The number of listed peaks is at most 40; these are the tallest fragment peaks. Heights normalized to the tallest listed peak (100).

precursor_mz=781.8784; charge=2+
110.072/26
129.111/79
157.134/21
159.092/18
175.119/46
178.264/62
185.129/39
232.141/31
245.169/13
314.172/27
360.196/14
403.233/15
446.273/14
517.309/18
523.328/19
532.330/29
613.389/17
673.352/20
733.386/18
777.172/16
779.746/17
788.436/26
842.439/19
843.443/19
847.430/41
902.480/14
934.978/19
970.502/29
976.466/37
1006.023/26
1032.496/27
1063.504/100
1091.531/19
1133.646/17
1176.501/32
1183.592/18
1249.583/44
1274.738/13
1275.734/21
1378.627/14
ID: LAEWSENSEATIGR [99%]
PTMs: none | Calculated monoisotopic mass: 1561.7372 Da | Precursor error: +3.2 ppm | Matched intensity: 43% | Cleavages seen: 10 of 13 | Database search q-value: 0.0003 | Protein's organism: Rhizobium etli | Precursor neutral mass: 1561.742 Da
Assignments: 157.134 is a2 | 159.092 is W immonium | 175.119 is y1 | 185.129 is b2 | 232.141 is y2 | 314.172 is b3 | 446.273 is y4 | 517.309 is y5 | 733.386 is y7 | 847.430 is y8 | 976.466 is y9 | 1063.504 is y10 | 1249.583 is y11 | 1378.627 is y12

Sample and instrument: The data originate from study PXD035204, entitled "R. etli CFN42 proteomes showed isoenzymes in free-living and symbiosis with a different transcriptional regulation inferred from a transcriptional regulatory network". The sample derives from Rhizobium etli CFN 42. Sample details: strain: CFN42; material: free-living cells; setting: free-living culture; time: 6 h growth; medium: minimal medium with ammonium chloride and succinate. Proteolytic enzyme: trypsin. Data were collected with HCD fragmentation on LTQ.